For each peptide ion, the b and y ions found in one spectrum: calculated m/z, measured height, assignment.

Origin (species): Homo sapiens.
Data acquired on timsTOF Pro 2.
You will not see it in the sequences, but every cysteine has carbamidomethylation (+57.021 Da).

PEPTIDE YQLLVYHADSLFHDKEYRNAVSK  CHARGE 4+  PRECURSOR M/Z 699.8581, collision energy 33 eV
[292.129,366] = b2
[405.213,650] = b3
[518.297,796] = b4
[547.801,999] = y9^2
[747.378,674] = y12^2
[837.458,374] = y7
[904.950,763] = y15^2
[940.469,641] = y16^2
[966.500,390] = y8
[980.484,731] = b16^2
[1008.998,975] = y17^2
[1090.530,772] = y18^2
[1094.595,609] = y9
[1196.606,674] = y20^2
[1232.606,73] = b20^2

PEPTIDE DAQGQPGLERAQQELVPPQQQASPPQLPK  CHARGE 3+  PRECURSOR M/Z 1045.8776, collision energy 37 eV
[500.210,959] = b5
[679.414,216] = y6
[708.386,543] = y13^2
[754.858,152] = b14^2
[757.920,631] = y14^2
[766.446,376] = y7
[811.400,927] = b15^2
[860.934,823] = b16^2
[909.461,999] = b17^2
[1022.016,855] = b19^2
[1379.666,663] = b13
[1415.764,551] = y13
[1514.833,208] = y14

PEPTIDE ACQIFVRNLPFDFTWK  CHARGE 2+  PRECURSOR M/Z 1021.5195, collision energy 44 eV
[232.075,125] = b2
[333.192,660] = y2
[360.134,256] = b3
[434.240,511] = y3
[473.218,168] = b4
[581.308,859] = y4
[620.286,402] = b5
[696.335,362] = y5
[719.354,234] = b6
[843.404,52] = y6
[875.456,211] = b7
[940.456,999] = y7
[989.499,144] = b8
[1053.540,121] = y8
[1102.583,538] = b9
[1167.583,204] = y9
[1199.635,227] = b10
[1323.684,234] = y10
[1346.704,147] = b11
[1422.753,62] = y11
[1461.731,204] = b12
[1608.799,83] = b13
[1682.905,111] = y13

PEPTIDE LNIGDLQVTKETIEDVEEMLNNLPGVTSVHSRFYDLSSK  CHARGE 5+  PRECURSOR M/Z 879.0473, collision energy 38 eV
[228.134,512] = b2
[434.261,358] = y4
[508.264,431] = y8^2
[513.267,317] = b5
[626.351,299] = b6
[656.859,295] = b12^2
[754.409,221] = b7
[777.922,435] = b14^2
[813.418,280] = y14^2
[835.436,586] = b15^2
[841.928,155] = y15^2
[853.478,406] = b8
[859.420,243] = y7
[890.455,999] = y16^2
[946.997,428] = y17^2
[949.491,369] = b17^2
[954.525,111] = b9
[1004.018,166] = y18^2
[1014.013,310] = b18^2
[1015.521,347] = y8
[1061.040,332] = y19^2
[1079.533,453] = b19^2
[1102.553,162] = y9
[1117.582,461] = y20^2
[1136.075,464] = b20^2
[1183.102,195] = y21^2
[1193.096,476] = b21^2
[1239.612,166] = y10
[1250.118,420] = b22^2

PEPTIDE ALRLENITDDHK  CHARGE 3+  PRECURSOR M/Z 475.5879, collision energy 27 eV
[341.230,800] = b3
[349.203,999] = b6^2
[454.314,199] = b4
[456.269,444] = b8^2
[514.226,759] = y4
[583.356,374] = b5
[615.273,608] = y5
[620.818,608] = y10^2
[697.399,724] = b6